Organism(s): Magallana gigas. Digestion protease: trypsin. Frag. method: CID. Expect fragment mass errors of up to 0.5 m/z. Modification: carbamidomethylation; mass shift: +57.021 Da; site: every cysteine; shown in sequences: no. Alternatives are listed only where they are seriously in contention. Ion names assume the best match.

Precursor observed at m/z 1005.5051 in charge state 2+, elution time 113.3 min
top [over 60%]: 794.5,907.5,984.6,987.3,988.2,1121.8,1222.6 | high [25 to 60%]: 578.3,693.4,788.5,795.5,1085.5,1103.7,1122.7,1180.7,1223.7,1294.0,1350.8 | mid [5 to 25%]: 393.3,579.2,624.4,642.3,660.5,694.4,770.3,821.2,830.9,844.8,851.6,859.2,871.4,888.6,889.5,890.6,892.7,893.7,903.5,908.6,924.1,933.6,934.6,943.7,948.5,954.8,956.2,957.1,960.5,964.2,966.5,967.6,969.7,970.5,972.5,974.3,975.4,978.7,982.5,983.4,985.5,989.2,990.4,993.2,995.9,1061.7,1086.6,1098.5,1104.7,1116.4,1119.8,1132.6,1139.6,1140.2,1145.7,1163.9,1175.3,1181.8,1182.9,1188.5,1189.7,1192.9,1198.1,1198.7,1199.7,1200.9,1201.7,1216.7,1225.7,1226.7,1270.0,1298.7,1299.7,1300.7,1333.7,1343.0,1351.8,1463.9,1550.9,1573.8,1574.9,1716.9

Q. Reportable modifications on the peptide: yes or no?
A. No modification to report.

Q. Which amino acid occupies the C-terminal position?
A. K (lysine).

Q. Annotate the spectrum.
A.
393.3: y3 +VFK
578.3: y5 +GQ
693.4: y6 +D
794.5: y7 +T
907.5: y8 +L
1121.8: y10 +LT
1222.6: y11 +T
1350.8: y12 +Q
1463.9: y13 +L
1550.9: y14 +S
660.5: b6
788.5: b7 +Q
1216.7: b11
1716.9: b16
1333.7: y12-NH3
642.3: b6-H2O
770.3: b7-H2O
871.4: b8-H2O
984.6: b9-H2O
1198.7: b11-H2O
1299.7: b12-H2O
1103.7: b10 or y10-H2O
579.2: y5 isotope
694.4: y6 isotope
795.5: y7 isotope
908.6: y8 isotope
1122.7: y10 isotope
1223.7: y11 isotope
1351.8: y12 isotope

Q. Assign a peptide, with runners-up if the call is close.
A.
1. SEDQSLQTLTLTDGQVFK (confidence 0.99)

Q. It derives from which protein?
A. ER membrane protein complex subunit 1 (A0A8W8KIM6), residues 243 to 260; the same sequence is also encoded elsewhere (other genes: 1).